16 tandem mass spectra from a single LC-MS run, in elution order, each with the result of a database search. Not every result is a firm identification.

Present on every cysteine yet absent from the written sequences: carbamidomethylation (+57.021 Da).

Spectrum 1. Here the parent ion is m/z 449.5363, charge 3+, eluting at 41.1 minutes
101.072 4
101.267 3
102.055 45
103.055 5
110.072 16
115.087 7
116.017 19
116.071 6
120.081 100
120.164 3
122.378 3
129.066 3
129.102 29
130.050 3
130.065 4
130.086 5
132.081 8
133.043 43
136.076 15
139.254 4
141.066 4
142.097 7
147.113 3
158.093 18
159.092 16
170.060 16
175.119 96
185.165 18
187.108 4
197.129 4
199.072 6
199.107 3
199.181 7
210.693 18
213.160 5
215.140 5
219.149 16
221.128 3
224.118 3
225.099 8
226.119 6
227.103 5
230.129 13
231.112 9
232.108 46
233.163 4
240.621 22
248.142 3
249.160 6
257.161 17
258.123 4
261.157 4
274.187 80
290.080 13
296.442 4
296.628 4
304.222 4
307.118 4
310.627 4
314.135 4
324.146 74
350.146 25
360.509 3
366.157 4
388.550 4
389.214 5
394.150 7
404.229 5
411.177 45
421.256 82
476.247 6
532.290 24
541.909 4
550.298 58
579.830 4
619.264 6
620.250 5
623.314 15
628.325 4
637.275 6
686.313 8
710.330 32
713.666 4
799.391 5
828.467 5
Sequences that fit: {"WHSPECEFVR": "confident"}
Error: -0.2 ppm
Labelled peaks: y1 175.119, y2 274.187, y3 421.256, y4 550.298, y5 710.330, b2 324.146, b3 411.177, b5 637.275, y1-NH3 158.093, y2-NH3 257.161, y3-NH3 404.229, y4-H2O 532.290, b5-H2O 619.264, internal-PE-CO 199.107, internal-HS 225.099, internal-PE 227.103, internal-EC 290.080, internal-SPE 314.135, E immonium 102.055, H immonium 110.072, F immonium 120.081, C(cam) immonium 133.043, W immonium 159.092

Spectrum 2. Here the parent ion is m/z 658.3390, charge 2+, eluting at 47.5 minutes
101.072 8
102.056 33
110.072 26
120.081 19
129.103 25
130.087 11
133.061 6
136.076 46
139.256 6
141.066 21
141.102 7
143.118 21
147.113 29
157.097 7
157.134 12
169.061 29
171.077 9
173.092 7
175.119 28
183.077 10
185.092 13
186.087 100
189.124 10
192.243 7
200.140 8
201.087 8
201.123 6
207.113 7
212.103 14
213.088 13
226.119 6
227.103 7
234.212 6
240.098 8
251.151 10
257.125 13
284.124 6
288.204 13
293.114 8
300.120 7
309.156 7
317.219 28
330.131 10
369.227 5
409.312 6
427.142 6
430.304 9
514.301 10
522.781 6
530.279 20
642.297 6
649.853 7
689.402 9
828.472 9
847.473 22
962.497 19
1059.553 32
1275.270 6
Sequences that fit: {"ANAPDSACVIGLK": "confident"}
Error: +2.5 ppm
Labelled peaks: y1 147.113, y3 317.219, y4 430.304, y6 689.402, y8 847.473, y9 962.497, y10 1059.553, y10^2 530.279, b2 186.087, b3 257.125, y1-H2O 129.103, y1-NH3 130.087, b2-NH3 169.061, b3-NH3 240.098, internal-APD 284.124, internal-PDS 300.120

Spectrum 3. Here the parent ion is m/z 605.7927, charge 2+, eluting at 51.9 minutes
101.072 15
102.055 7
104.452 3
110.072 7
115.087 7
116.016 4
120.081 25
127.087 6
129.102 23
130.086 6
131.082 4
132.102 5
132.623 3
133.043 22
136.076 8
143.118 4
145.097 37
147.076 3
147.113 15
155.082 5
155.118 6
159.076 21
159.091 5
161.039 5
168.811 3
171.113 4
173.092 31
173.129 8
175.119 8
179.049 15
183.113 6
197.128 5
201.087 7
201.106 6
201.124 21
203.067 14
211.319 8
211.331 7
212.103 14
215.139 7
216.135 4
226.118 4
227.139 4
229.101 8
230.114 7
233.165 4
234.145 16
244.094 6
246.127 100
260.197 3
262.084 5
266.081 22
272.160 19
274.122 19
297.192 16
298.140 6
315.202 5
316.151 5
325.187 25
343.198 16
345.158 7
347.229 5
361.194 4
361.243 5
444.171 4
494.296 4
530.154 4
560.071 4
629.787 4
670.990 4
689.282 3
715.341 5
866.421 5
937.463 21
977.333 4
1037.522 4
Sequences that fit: {"CLAEQDFISK": "confident"}
Error: +0.7 ppm
Labelled peaks: y1 147.113, y2 234.145, y3 347.229, y4 494.296, y7 866.421, y8 937.463, b2 274.122, b3 345.158, y1-H2O 129.102, y1-NH3 130.086, y2-H2O 216.135, a1 133.043, a2 246.127, internal-AEQD 444.171, Q immonium 101.072, E immonium 102.055, F immonium 120.081

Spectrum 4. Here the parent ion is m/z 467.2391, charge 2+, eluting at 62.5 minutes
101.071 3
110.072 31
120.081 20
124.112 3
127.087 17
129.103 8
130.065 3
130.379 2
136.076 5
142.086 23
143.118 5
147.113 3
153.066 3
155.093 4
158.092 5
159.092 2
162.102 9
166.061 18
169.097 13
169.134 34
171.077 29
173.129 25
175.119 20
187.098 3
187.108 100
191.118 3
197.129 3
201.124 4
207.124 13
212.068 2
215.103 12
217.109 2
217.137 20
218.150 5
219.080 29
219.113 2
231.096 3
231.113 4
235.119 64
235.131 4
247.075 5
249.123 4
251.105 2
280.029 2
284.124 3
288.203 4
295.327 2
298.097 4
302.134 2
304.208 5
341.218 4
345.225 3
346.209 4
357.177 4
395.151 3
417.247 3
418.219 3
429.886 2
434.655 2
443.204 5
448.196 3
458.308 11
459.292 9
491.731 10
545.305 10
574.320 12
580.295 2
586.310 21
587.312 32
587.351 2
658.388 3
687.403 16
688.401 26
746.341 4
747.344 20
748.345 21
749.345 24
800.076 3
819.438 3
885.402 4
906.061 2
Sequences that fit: {"DMLDLGAAK": "fairly confident"}
Error: -0.1 ppm
Labelled peaks: y1 147.113, y2 218.150, y4 346.209, y5 459.292, y6 574.320, y7 687.403, b2 247.075, y1-H2O 129.103, y2-NH3 201.124, a2 219.080

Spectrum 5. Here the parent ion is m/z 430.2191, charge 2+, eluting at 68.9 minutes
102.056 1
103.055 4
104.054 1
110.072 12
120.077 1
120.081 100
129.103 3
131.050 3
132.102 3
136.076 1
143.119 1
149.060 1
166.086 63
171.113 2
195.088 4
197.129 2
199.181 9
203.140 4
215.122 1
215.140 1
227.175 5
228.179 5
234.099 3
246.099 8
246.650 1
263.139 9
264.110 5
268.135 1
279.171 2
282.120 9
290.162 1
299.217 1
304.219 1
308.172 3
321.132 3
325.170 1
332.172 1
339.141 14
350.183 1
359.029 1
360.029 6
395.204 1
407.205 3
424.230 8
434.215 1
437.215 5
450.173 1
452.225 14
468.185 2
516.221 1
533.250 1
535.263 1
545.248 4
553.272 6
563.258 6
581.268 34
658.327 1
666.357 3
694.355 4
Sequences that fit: {"GSHGLEIF": "confident"}
Error: +0.1 ppm
Labelled peaks: y1 166.086, y2 279.171, b3 282.120, b4 339.141, b5 452.225, b6 581.268, b7 694.355, b3-H2O 264.110, b4-H2O 321.132, b5-H2O 434.215, b6-H2O 563.258, a5 424.230, a6 553.272, a7 666.357, internal-GL-CO 143.119, internal-GL 171.113, internal-HG 195.088, internal-HGL 308.172, internal-SHGL 395.204, internal-HGLE 437.215, E immonium 102.056, H immonium 110.072, F immonium 120.081

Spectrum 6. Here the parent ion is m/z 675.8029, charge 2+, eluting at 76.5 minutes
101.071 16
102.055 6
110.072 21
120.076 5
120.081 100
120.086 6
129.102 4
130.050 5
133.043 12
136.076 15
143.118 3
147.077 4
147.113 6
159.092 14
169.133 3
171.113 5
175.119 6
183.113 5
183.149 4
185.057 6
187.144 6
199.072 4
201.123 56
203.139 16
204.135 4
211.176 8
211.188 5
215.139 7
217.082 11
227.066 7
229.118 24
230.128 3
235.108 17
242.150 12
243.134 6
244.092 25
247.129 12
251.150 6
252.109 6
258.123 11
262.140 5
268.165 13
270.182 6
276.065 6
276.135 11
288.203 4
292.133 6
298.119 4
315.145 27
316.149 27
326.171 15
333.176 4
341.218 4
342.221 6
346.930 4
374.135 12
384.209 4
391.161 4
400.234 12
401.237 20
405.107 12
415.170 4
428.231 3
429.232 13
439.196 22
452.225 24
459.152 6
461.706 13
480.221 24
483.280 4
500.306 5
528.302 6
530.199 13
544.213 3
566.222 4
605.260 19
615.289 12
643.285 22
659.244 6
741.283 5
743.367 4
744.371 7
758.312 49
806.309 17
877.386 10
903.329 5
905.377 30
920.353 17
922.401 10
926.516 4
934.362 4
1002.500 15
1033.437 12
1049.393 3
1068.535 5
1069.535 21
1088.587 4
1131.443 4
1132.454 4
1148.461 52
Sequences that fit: {"VENHYDFQDIA": "confident"}
Error: +1.8 ppm
Labelled peaks: y2 203.139, b2 229.118, b4 480.221, b5 643.285, b6 758.312, b7 905.377, b8 1033.437, b9 1148.461, b6-NH3 741.283, b9-NH3 1131.443, b9-NH3^2 566.222, a2 201.123, a4 452.225, a5 615.289, a7 877.386, internal-DFQ 391.161, internal-NHY 415.170, internal-NHYD 530.199, internal-ENHY 544.213, Q immonium 101.071, E immonium 102.055, H immonium 110.072, F immonium 120.081, Y immonium 136.076, b9-NH3 isotope 1132.454

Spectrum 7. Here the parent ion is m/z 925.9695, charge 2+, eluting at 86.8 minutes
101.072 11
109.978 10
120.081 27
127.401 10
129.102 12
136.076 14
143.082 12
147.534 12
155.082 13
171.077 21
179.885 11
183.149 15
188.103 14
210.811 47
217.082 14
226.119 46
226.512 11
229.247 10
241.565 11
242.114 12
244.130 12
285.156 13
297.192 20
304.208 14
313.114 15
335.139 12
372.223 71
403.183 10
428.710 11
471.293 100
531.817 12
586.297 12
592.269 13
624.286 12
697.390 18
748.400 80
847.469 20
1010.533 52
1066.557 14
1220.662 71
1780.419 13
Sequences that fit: {"SVDTNNPIYVGGYPAGVK": "fairly confident"}
Error: +1.8 ppm
Labelled peaks: y5 471.293, y8 748.400, y9 847.469, y10 1010.533, y12 1220.662, b4 403.183, y1-H2O 129.102, internal-PAG 226.119, Y immonium 136.076

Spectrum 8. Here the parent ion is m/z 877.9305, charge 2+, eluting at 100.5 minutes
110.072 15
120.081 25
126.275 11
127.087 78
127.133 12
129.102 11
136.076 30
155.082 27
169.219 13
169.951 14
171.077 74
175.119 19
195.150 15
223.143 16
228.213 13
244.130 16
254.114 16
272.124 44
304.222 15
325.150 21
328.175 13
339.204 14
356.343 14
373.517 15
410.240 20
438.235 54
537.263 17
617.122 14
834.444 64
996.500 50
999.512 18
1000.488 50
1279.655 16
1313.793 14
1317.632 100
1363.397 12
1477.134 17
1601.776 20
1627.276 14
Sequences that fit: {"GPP(ox)GLP(ox)GFP(ox)GSP(ox)GPMGIR": "doubtful"}
Labelled peaks: y1 175.119, y10 1000.488, y13 1317.632, b2 155.082, b4 325.150, b5 438.235, a2 127.087, a5 410.240, F immonium 120.081

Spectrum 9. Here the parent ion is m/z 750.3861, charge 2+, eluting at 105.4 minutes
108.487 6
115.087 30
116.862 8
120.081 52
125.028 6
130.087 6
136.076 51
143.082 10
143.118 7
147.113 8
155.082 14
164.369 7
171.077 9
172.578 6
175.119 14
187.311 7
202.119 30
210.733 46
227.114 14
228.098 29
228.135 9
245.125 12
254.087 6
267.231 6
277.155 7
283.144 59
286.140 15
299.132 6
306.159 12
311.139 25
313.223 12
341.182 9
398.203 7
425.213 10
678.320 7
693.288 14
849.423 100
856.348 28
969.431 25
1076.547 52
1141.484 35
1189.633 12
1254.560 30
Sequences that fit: {"FYLGGLPSQYQAR": "leaning"}
Labelled peaks: y1 175.119, y7 849.423, y7^2 425.213, y10 1076.547, y11 1189.633, b2 311.139, a2 283.144, internal-LGG 228.135, internal-YL 277.155, F immonium 120.081, Y immonium 136.076

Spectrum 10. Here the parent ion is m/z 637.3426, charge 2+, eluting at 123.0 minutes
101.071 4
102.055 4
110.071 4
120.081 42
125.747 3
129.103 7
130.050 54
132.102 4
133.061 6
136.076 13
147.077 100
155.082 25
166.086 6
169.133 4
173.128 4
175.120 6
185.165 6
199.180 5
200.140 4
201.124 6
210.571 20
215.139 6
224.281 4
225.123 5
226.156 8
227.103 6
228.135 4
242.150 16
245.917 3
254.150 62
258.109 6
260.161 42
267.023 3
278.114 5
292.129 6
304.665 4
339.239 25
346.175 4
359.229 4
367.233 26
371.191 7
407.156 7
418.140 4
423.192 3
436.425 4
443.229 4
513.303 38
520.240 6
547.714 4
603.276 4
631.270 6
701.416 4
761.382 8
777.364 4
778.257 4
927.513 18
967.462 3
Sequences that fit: {"LQEYNIPGVIQ": "confident"}
Error: -0.6 ppm
Labelled peaks: y1 147.077, y2 260.161, y3 359.229, y5 513.303, b2 242.150, b3 371.191, b6 761.382, y1-NH3 130.050, b2-NH3 225.123, b5-NH3 631.270, internal-PG 155.082, internal-NI-CO 200.140, internal-NI 228.135, internal-PGV 254.150, internal-QE 258.109, internal-YN 278.114, internal-IPGV 367.233, internal-EYN 407.156, internal-EYNI 520.240, Q immonium 101.071, E immonium 102.055, Y immonium 136.076

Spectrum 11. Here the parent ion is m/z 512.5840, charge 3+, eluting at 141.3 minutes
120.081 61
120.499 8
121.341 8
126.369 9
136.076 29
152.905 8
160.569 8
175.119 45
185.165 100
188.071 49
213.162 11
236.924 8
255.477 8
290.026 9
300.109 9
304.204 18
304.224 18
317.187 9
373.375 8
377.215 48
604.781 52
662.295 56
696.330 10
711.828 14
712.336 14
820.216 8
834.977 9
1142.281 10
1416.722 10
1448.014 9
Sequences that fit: {"LVDYLDVGFDTTR with a sodium ion in place of a proton (+21.982 Da) (unlocalised)": "fairly confident"}
Labelled peaks: y1 175.119, y3 377.215, y6 696.330, y10^2 604.781, y11^2 662.295, y12^2 711.828, b2 213.162, a2 185.165, F immonium 120.081, Y immonium 136.076, y12^2 isotope 712.336

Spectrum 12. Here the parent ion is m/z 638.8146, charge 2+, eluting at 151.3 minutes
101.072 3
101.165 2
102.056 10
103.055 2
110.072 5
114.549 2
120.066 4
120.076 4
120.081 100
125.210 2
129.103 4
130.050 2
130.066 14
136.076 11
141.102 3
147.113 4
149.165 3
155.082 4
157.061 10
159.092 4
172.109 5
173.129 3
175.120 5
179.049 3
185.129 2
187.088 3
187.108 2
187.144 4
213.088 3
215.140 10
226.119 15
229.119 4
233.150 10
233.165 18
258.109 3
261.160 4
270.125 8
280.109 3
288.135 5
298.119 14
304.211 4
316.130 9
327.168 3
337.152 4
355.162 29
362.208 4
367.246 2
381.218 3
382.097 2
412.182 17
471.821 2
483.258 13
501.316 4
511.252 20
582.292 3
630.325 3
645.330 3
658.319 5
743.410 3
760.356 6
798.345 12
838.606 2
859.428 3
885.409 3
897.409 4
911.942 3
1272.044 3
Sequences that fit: {"EWAPGAEGVFLT": "leaning"}
Labelled peaks: y1 120.066, y2 233.150, b2 316.130, b8 798.345, b9 897.409, y2-H2O 215.140, y3-H2O 362.208, b2-H2O 298.119, a1 102.056, a2 288.135, internal-APG 226.119, internal-GAE 258.109, internal-PGAE 355.162, internal-PGAEG 412.182, internal-PGAEGV 511.252, F immonium 120.081, W immonium 159.092

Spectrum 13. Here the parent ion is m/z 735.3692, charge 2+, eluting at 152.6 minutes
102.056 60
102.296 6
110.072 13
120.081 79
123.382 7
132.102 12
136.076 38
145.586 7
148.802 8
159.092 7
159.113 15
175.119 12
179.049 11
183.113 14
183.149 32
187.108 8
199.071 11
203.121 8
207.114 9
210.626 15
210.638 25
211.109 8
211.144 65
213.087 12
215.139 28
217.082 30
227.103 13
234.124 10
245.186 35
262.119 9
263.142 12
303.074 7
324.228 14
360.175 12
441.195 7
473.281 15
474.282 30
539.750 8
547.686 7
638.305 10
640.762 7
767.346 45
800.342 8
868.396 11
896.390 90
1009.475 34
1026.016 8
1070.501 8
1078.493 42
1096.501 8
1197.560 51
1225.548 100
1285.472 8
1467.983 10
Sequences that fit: {"RGYFNEELSEIL": "confident"}
Error: +2.7 ppm
Labelled peaks: y1 132.102, y2 245.186, b5 638.305, b6 767.346, b7 896.390, b8 1009.475, b9 1096.501, b10 1225.548, b9-H2O 1078.493, b9-H2O^2 539.750, a7 868.396, a10 1197.560, internal-SE-H2O 199.071, internal-SE 217.082, internal-FN-CO 234.124, internal-FN 262.119, E immonium 102.056, F immonium 120.081, Y immonium 136.076

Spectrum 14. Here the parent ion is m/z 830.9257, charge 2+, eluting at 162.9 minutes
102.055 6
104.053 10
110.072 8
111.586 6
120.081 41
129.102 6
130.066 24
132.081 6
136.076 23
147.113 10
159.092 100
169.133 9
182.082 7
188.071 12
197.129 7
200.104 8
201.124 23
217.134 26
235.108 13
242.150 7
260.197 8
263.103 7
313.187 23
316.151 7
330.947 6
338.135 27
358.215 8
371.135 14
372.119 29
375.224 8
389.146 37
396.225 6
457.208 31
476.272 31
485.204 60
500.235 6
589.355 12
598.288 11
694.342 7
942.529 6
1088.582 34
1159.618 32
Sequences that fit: {"WSDIAGLDDVITDLK": "confident"}
Error: +0.8 ppm
Labelled peaks: y1 147.113, y2 260.197, y3 375.224, y4 476.272, y5 589.355, y10 1088.582, y11 1159.618, b3 389.146, y1-H2O 129.102, b3-H2O 371.135, internal-IAG 242.150, internal-SDI 316.151, W immonium 159.092

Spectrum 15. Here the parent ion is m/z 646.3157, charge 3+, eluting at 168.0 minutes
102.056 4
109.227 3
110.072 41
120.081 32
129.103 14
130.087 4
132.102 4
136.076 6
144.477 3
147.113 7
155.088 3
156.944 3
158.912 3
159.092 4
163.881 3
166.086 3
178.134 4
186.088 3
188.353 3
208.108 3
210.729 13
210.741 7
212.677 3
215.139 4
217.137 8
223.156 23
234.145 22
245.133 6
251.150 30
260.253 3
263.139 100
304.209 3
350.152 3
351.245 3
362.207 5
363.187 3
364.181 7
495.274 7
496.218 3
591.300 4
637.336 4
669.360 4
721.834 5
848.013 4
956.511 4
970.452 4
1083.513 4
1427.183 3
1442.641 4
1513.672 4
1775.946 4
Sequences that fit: {"HLMLPDFDLLEDIESK with a sodium ion in place of a proton (+21.982 Da) (unlocalised)": "fairly confident"}
Labelled peaks: y1 147.113, y2 234.145, y3 363.187, y5 591.300, y9 1083.513, y12 1442.641, y12^2 721.834, b2 251.150, b4 495.274, b8^2 496.218, y1-H2O 129.103, y1-NH3 130.087, b3-H2O 364.181, a2 223.156, internal-LM-CO 217.137, internal-LM 245.133, E immonium 102.056, H immonium 110.072, F immonium 120.081

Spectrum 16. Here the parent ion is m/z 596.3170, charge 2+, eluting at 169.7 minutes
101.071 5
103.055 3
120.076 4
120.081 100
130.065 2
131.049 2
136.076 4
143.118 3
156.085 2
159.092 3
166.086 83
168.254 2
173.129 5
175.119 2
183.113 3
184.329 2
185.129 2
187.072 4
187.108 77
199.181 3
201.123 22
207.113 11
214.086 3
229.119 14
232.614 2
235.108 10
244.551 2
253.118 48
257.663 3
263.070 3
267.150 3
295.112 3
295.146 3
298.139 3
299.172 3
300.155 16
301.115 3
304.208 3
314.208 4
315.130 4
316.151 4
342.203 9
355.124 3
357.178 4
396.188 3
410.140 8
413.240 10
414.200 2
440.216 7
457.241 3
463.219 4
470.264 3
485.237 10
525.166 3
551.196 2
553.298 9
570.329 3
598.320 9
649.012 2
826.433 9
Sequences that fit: {"LGQDALLDLSF": "confident"}
Error: +1.0 ppm
Labelled peaks: y1 166.086, y2 253.118, b3 299.172, b4 414.200, b5 485.237, b6 598.320, b8 826.433, y2-H2O 235.108, y4-H2O 463.219, b4-H2O 396.188, a2 143.118, a5 457.241, a6 570.329, internal-LS-CO 173.129, internal-LS-H2O 183.113, internal-AL 185.129, internal-DA 187.072, internal-LS 201.123, internal-LD 229.119, internal-DLS-H2O 298.139, internal-DAL 300.155, internal-GQD 301.115, internal-QDA 315.130, internal-DLS 316.151, internal-LLD 342.203, internal-DALL 413.240, Q immonium 101.071, F immonium 120.081

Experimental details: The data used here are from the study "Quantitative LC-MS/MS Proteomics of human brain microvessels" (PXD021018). The analysed material came from Homo sapiens. For digestion, trypsin was used. Setup: Q Exactive HF, HCD.